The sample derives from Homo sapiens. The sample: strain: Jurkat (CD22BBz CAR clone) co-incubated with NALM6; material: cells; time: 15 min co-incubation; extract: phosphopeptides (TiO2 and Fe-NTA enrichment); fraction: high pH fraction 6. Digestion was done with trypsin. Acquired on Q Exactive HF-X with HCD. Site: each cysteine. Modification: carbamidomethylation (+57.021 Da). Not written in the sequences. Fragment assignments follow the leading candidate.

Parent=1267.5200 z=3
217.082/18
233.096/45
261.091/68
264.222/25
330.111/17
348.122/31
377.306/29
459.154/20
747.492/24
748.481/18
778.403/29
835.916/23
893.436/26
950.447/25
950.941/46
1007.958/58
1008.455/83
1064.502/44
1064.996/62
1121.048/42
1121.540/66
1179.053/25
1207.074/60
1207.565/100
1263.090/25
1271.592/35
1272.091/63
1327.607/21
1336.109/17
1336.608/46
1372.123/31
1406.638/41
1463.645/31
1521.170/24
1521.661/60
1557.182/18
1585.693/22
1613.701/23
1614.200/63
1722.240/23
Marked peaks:
1207.565,y21^2+ isotope
1008.455,y17^2+ isotope
261.091,b2
1272.091,y22^2+ isotope
1614.200,y30-H3PO4^2+ isotope
1064.996,y18^2+ isotope
1521.661,y27-H3PO4^2+ isotope
1207.074,y21^2+
1007.958,y17^2+
1336.608,y23^2+ isotope
950.941,y16^2+ isotope
233.096,a2
1064.502,y18^2+
1121.048,y19^2+
1271.592,y22^2+
1463.645,y26-H3PO4^2+
348.122,b3
377.306,y3
950.447,y16^2+
264.222,y2
1521.170,y27-H3PO4^2+
747.492,y6
1613.701,y30-H3PO4^2+
1327.607,y23-NH3^2+
459.154,b4-H2O
217.082,int ES
330.111,b3-H2O
1336.109,y23^2+
Possible peptides:
#1 MESEGGADDS(ph)AEEGDLLDDDDNEDR(+6)GDDQLELIK(+4) (fairly high)
Modifications: phosphorylation on S10, a heavy SILAC label on R25 and a SILAC label on K34
Molecular formula: C140[13C]6H225[2H]4N40O74PS
Calculated mass: 3799.5296 Da
Mass error: +2.2 ppm
Explained intensity: 77%
Backbone bonds with an ion: 12 of 33
Protein match: Heterogeneous nuclear ribonucleoproteins C1/C2 (HNRNPC, P07910)
Precursor neutral mass: 3799.538 Da
Order not shown by the fragments: M1-E2, E4-A11, G14-D15, D19-D28, Q29-E31, I33-K34